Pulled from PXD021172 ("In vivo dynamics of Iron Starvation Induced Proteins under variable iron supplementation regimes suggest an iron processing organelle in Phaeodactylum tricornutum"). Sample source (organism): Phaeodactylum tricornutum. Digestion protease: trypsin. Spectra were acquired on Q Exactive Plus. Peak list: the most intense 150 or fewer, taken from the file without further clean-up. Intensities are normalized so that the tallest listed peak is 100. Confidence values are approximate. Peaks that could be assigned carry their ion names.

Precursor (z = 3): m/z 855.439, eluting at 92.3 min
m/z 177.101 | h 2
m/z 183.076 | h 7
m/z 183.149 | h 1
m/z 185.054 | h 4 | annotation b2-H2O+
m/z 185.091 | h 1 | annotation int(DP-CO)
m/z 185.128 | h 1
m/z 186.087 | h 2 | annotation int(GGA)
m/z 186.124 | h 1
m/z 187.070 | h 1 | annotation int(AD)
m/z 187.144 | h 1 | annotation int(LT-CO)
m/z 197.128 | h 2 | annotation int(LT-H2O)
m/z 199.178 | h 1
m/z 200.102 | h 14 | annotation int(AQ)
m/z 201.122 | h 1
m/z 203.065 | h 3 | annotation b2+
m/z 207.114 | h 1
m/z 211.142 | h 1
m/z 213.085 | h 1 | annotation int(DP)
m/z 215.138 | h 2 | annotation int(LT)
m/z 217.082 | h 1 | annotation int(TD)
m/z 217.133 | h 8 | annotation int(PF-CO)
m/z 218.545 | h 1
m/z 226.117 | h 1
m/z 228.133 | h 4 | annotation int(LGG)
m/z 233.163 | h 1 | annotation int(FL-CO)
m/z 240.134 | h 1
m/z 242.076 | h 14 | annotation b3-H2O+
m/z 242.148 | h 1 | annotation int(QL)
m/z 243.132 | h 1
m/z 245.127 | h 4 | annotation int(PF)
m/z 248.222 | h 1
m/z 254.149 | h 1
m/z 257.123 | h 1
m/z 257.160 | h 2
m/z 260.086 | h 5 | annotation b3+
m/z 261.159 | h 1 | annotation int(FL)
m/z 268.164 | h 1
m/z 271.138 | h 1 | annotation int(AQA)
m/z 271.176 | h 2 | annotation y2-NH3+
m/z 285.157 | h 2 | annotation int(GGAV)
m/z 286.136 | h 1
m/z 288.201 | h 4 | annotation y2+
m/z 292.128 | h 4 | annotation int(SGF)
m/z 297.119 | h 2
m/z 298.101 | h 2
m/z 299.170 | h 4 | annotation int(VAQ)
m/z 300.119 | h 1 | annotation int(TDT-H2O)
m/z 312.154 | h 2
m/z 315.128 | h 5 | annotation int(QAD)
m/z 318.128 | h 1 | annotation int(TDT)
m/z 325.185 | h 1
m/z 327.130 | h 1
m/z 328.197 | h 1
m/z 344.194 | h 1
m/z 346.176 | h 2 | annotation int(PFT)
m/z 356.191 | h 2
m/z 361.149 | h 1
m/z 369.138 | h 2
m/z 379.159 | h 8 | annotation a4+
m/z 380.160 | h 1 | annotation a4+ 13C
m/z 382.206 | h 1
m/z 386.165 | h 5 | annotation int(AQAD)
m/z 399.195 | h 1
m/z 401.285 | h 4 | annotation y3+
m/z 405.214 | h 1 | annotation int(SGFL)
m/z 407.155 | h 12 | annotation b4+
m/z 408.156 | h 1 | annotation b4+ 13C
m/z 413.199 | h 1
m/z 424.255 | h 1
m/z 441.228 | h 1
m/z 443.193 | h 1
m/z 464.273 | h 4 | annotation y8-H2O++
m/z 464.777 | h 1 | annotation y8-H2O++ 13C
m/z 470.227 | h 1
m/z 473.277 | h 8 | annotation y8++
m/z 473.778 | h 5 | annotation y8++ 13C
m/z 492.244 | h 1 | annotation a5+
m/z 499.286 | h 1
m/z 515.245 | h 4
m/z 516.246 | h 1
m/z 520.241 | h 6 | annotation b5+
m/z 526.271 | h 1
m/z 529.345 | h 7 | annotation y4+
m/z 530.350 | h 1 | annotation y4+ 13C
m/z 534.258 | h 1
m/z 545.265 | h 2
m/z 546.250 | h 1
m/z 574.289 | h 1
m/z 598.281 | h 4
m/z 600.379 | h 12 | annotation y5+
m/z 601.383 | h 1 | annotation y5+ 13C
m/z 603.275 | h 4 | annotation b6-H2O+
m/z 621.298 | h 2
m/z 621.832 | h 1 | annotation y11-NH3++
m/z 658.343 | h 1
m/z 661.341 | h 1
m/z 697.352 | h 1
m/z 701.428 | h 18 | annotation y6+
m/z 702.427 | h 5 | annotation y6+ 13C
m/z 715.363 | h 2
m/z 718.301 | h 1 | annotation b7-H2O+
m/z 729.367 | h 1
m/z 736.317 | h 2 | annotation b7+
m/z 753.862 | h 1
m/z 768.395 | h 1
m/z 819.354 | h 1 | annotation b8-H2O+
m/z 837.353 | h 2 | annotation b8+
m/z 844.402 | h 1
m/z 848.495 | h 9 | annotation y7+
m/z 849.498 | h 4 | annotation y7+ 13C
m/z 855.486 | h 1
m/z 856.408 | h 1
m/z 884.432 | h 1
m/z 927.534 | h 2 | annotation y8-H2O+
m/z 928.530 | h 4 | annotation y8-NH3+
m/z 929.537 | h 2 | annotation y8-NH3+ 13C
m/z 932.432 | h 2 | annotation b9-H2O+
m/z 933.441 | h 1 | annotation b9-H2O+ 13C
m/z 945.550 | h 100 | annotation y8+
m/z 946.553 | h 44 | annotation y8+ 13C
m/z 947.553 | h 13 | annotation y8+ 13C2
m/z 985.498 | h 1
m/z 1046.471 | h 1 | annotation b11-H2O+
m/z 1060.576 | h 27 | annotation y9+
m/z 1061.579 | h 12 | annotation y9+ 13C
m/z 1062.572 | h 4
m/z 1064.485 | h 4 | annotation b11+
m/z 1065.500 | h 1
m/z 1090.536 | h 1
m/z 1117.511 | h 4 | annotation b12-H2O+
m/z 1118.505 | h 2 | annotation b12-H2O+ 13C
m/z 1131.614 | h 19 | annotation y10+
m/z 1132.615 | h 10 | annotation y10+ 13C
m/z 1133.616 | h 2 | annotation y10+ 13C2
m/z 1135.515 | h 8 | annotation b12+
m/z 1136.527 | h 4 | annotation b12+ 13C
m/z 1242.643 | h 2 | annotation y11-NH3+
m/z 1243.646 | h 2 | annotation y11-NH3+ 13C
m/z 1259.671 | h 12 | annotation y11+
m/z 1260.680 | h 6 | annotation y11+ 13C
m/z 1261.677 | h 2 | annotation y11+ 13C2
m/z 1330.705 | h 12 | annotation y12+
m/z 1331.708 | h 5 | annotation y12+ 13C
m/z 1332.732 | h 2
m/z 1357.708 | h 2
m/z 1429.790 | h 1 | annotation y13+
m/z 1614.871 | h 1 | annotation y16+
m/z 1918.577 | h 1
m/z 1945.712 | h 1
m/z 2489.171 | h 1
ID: DSGFLTDTLGGAVAQADPFTAQLLR
Est. probability: 0.99
Competing matches: none close
Modified residues: none | Formula: C113H178N30O38 | Matched intensity: 85% | Backbone bonds with an ion: 20 of 24 | Taxon: Phaeodactylum tricornutum | Measured neutral mass: 2563.295 Da